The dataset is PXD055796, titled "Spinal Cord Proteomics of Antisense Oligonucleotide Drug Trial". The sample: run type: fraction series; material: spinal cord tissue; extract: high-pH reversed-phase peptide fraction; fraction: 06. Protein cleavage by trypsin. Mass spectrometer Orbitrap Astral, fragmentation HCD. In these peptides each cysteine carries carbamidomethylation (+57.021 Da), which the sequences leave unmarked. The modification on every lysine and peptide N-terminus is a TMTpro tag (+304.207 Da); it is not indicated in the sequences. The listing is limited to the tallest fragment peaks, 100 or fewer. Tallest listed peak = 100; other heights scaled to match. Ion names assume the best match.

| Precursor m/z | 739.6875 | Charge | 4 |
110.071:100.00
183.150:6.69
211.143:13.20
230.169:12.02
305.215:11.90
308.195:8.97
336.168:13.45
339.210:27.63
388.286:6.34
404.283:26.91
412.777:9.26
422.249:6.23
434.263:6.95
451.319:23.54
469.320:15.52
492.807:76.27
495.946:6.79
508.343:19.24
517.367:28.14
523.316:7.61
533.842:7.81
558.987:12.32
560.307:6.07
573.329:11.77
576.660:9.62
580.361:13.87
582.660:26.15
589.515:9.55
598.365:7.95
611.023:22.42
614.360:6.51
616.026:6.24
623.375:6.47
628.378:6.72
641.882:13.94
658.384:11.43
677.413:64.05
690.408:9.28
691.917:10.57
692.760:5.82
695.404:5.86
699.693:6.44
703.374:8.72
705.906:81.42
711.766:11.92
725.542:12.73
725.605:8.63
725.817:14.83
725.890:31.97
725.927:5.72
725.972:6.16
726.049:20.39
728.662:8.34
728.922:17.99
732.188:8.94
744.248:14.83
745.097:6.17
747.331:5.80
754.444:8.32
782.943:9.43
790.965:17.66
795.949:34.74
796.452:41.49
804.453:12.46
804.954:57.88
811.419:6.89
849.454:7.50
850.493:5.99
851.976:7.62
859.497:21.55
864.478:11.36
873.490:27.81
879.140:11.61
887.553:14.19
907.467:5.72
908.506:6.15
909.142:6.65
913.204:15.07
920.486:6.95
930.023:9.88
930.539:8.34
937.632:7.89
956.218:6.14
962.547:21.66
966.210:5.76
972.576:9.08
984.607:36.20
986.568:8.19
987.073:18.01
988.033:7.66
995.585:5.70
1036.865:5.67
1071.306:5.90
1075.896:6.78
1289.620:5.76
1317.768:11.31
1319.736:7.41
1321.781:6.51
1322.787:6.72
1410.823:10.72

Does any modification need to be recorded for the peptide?
Modifications to report: none.

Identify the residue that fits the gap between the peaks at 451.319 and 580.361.
With a residue mass of 129.043, glutamate (E) matches the gap of 129.042.

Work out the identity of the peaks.
110.071,imm(H)
183.150,internal IP-CO
211.143,internal IP
305.215,tag ion
308.195,internal IPP
336.168,internal PTH
339.210,y3^2
412.777,b2^2
451.319,y1
469.320,b3^2
492.807,y6^2
533.842,b4^2
580.361,y2
582.660,b10^3
598.365,b5^2
641.882,b6^2
677.413,y3
690.408,b13^3
705.906,b7^2
754.444,b8^2
795.949,b9-H2O^2
796.452,b9-NH3^2
804.954,b9^2
864.478,b10-H2O^2
873.490,b10^2
887.553,y5
930.023,b11^2
937.632,b3
984.607,y6
986.568,b12^2
987.073,b12^2 13C
1410.823,b7

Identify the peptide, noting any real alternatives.
SKLEESQPTHLIPPLPEK (confidence 0.99)